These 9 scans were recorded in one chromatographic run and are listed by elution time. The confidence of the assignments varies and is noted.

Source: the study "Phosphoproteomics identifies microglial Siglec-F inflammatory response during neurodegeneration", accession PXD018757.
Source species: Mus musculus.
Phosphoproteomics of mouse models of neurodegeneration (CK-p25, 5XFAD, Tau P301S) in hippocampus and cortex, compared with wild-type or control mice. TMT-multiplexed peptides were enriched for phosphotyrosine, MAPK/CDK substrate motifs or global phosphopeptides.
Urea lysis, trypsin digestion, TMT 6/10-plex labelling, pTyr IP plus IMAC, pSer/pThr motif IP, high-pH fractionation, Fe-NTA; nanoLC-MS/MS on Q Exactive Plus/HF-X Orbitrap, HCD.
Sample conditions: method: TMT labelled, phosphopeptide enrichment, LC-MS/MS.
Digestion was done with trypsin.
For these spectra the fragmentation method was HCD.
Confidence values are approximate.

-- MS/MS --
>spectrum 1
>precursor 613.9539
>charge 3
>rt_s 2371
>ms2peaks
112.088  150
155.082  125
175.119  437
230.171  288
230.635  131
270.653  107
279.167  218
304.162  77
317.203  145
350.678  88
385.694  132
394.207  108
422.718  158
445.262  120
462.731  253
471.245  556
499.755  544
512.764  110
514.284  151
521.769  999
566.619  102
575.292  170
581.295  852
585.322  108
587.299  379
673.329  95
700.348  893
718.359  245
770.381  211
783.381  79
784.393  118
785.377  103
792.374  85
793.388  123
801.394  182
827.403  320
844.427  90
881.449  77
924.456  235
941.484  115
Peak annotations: 112.088 -> imm(R-NH3) | 155.082 -> int. PG | 175.119 -> y1+ | 230.171 -> tag ion | 230.635 -> y3++ | 304.162 -> y2+ | 317.203 -> b1+ | 385.694 -> y6-NH3++ | 394.207 -> y6++ | 422.718 -> y7++ | 445.262 -> b2+ | 462.731 -> y8-NH3++ | 471.245 -> y8++ | 512.764 -> y9-H2O++ | 514.284 -> b3-H3PO4+ | 521.769 -> y9++ | 581.295 -> parent-H3PO4+++ | 585.322 -> b4-H3PO4+ | 673.329 -> y5-NH3+ | 700.348 -> b5-H3PO4+ | 770.381 -> y6-NH3+ | 801.394 -> b6-H3PO4+ | 827.403 -> y7-NH3+ | 844.427 -> y7+ | 924.456 -> y8-NH3+ | 941.484 -> y8+
Call: (tmt)-SQS(ph)ADTPGPTERER
Match probability: 75%
Lower-ranked matches: (tmt)-SQSADT(ph)PGPTERER (20%)
Localization is not certain.

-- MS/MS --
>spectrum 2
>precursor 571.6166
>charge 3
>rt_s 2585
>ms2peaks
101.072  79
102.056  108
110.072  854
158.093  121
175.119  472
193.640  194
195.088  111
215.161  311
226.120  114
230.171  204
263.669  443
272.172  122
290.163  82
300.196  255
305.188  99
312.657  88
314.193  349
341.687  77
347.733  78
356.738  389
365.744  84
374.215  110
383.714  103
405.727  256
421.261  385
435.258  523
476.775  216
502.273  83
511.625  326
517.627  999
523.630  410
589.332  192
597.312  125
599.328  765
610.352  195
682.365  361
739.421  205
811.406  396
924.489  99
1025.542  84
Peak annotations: 101.072 -> imm(Q) | 102.056 -> imm(E) | 158.093 -> y1-NH3+ | 175.119 -> y1+ | 193.640 -> b1++ | 230.171 -> tag ion | 263.669 -> b3-H3PO4++ | 312.657 -> b3++ | 314.193 -> b4-H3PO4++ | 374.215 -> y3+ | 435.258 -> b6-H3PO4++ | 502.273 -> y4+ | 599.328 -> y5+ | 682.365 -> y6-CH4SO+ | 811.406 -> y7-CH4SO+ | 924.489 -> y8-CH4SO+ | 1025.542 -> y9-CH4SO+
Call: (tmt)-RAS(ph)TIEM(ox)PQQAR
Match probability: 98%
Lower-ranked matches: none
Calculated mass: 1711.8280 Da; Intensity explained: 43%

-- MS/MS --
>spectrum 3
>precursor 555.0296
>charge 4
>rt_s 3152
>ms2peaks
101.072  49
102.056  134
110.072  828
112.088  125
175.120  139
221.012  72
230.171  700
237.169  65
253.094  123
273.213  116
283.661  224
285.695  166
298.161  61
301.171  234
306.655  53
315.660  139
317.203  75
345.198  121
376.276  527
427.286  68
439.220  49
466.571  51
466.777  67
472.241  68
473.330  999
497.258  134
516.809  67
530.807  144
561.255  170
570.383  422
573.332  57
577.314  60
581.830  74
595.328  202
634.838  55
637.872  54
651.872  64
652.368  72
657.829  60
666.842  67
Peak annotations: 230.171 -> tag ion | 237.169 -> y2++ | 285.695 -> y3++ | 317.203 -> a1+ | 345.198 -> b1+ | 376.276 -> y1+ | 473.330 -> y2+ | 561.255 -> b3-H3PO4+ | 570.383 -> y3+
Call: (tmt)-DM(ox)S(ph)PSK(tmt)DNM(ox)APPK(tmt)
Match probability: 85%
Lower-ranked matches: (tmt)-DM(ox)SPS(ph)K(tmt)DNM(ox)APPK(tmt) (5%)
Localization is not certain.
Calculated mass: 2216.0827 Da; Intensity explained: 47%

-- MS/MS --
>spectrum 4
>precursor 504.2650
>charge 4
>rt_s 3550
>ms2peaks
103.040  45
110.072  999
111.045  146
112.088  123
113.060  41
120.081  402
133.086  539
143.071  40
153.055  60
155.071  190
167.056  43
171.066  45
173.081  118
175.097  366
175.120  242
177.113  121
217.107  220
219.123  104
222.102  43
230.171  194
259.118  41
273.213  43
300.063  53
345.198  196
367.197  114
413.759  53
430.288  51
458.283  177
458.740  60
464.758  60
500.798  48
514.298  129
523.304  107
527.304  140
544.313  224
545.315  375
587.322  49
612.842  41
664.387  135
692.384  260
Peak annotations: 110.072 -> imm(H) | 112.088 -> imm(R-NH3) | 120.081 -> imm(F) | 175.120 -> y1+ | 230.171 -> tag ion | 345.198 -> b1+ | 430.288 -> a2+ | 458.283 -> b2+ | 458.740 -> b6++ | 500.798 -> y6-H3PO4++ | 527.304 -> b3-H2O+ | 544.313 -> y7-H3PO4++ | 545.315 -> b3+ | 612.842 -> y8-H3PO4++ | 664.387 -> a4+ | 692.384 -> b4+
Call: (tmt)-DLSFHSNS(ph)EK(tmt)RR
Match probability: 95%
Lower-ranked matches: (tmt)-DLSFHS(ph)NSEK(tmt)RR (5%)
Localization is not certain.
Calculated mass: 2013.0199 Da; Intensity explained: 57%

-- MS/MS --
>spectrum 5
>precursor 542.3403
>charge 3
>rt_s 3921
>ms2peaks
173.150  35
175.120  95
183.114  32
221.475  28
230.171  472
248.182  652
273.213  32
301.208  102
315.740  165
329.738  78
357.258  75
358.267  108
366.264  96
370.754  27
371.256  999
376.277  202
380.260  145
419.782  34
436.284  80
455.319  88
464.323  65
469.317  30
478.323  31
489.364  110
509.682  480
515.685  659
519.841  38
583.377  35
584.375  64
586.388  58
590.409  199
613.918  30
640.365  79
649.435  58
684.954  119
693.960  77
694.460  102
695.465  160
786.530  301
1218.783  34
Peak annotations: 230.171 -> tag ion | 273.213 -> a1+ | 301.208 -> b1+ | 329.738 -> b2++ | 358.267 -> y1-H2O+ | 371.256 -> b3-H3PO4++ | 376.277 -> y1+ | 419.782 -> b4-H3PO4++ | 469.317 -> b5-H3PO4++ | 489.364 -> y2+ | 509.682 -> parent-H3PO4+++ | 519.841 -> b6-H3PO4++ | 590.409 -> y3+ | 613.918 -> y7-H3PO4++ | 786.530 -> y5+
Call: (tmt)-AK(tmt)T(ph)PVTLK(tmt)
Match probability: 99%
Lower-ranked matches: none
Calculated mass: 1623.9933 Da; Intensity explained: 51%

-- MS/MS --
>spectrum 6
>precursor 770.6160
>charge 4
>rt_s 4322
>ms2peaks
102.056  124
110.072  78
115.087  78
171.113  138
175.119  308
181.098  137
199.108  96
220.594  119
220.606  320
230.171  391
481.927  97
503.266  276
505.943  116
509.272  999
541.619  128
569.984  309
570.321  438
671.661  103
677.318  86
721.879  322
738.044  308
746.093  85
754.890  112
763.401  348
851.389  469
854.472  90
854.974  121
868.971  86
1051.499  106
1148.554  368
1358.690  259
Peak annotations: 102.056 -> imm(E) | 175.119 -> y1+ | 230.171 -> tag ion | 677.318 -> y6+ | 721.879 -> b11-H3PO4++ | 851.389 -> y8+ | 1051.499 -> y10+ | 1148.554 -> y11+ | 1358.690 -> y13+
Call: (tmt)-LREQGTESRSS(ph)T(ph)PLPTVSSSAENTR
Match probability: 25%
Lower-ranked matches: (tmt)-LREQGTESRS(ph)ST(ph)PLPTVSSSAENTR (20%); (tmt)-LREQGTES(ph)RSST(ph)PLPTVSSSAENTR (20%); (tmt)-LREQGT(ph)ESRSST(ph)PLPTVSSSAENTR (15%)
Localization is not certain.

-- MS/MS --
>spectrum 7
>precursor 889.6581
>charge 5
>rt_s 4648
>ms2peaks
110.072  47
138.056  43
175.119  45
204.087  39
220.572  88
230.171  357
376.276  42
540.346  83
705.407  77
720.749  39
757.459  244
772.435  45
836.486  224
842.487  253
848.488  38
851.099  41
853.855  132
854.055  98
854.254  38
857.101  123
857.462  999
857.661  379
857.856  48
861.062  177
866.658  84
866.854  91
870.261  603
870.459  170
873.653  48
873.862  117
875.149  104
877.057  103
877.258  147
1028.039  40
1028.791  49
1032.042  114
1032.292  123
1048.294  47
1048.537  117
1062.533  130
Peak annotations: 230.171 -> tag ion | 376.276 -> y1+ | 540.346 -> y6++ | 705.407 -> y9++ | 1062.533 -> b18-H3PO4++
Call: (tmt)-ERPGS(ph)TGEGDLVSLRENDM(ox)K(tmt)PPDNTDSASTK(tmt)K(tmt)
Match probability: 25%
Lower-ranked matches: (tmt)-ERPGSTGEGDLVS(ph)LRENDM(ox)K(tmt)PPDNTDSASTK(tmt)K(tmt) (20%); (tmt)-ERPGST(ph)GEGDLVSLRENDM(ox)K(tmt)PPDNTDSASTK(tmt)K(tmt) (15%)
Localization is not certain.

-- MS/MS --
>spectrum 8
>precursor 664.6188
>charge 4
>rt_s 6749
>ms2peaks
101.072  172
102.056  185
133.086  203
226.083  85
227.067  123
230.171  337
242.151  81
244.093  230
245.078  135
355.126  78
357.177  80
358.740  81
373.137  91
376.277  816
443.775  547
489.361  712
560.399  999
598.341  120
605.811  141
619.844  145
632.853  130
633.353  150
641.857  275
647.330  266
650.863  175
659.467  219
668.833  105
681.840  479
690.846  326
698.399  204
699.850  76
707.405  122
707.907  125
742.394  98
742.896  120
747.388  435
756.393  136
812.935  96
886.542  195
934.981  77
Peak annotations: 101.072 -> imm(Q) | 102.056 -> imm(E) | 227.067 -> int. DE-H2O | 230.171 -> tag ion | 242.151 -> int. IQ | 244.093 -> int. QD | 245.078 -> int. DE | 355.126 -> int. QDE-H2O | 357.177 -> int. IQD | 358.740 -> b2++ | 373.137 -> int. QDE | 376.277 -> y1+ | 443.775 -> b4-H3PO4++ | 489.361 -> y2+ | 560.399 -> y3+ | 605.811 -> b6++ | 647.330 -> b7-H2O++ | 650.863 -> b8-H3PO4++ | 659.467 -> y4+ | 690.846 -> b8-H2O++ | 699.850 -> b8++ | 707.405 -> b9-H3PO4++ | 707.907 -> b9-H3PO4++ M+1 | 747.388 -> b9-H2O++ | 756.393 -> b9++ | 812.935 -> b10++ | 886.542 -> b4-H3PO4+
Call: (tmt)-K(tmt)ETS(ph)PETSLIQDEVALK(tmt)
Match probability: 85%
Lower-ranked matches: (tmt)-K(tmt)ET(ph)SPETSLIQDEVALK(tmt) (10%)
Localization is not certain.
Calculated mass: 2654.4388 Da; Intensity explained: 76%

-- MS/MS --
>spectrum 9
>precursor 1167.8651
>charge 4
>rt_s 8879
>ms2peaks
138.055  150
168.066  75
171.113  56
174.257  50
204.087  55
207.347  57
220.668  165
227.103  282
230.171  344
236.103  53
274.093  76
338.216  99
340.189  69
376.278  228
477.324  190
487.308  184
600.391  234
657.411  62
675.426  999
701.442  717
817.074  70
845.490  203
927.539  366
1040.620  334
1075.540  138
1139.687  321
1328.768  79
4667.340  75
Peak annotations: 171.113 -> int. AV | 227.103 -> int. PE | 230.171 -> tag ion | 338.216 -> y4++ | 340.189 -> int. PEI | 376.278 -> y1+ | 477.324 -> y2+ | 487.308 -> b3+ | 600.391 -> b4+ | 657.411 -> y4-H2O+ | 675.426 -> y4+ | 701.442 -> b5+ | 845.490 -> y6-CH4SO+ | 927.539 -> b7+ | 1040.620 -> b8+ | 1139.687 -> b9+
Call: (tmt)-LGSLTPEIVSTPSS(ph)PEEEDK(tmt)SILNAAVLIDDSM(ox)PTTK(tmt)
Match probability: 30%
Lower-ranked matches: (tmt)-LGSLTPEIVST(ph)PSSPEEEDK(tmt)SILNAAVLIDDSM(ox)PTTK(tmt) (25%); (tmt)-LGSLTPEIVSTPSSPEEEDK(tmt)SILNAAVLIDDS(ph)M(ox)PTTK(tmt) (10%); (tmt)-LGSLTPEIVSTPSSPEEEDK(tmt)S(ph)ILNAAVLIDDSM(ox)PTTK(tmt) (10%)
Localization is not certain.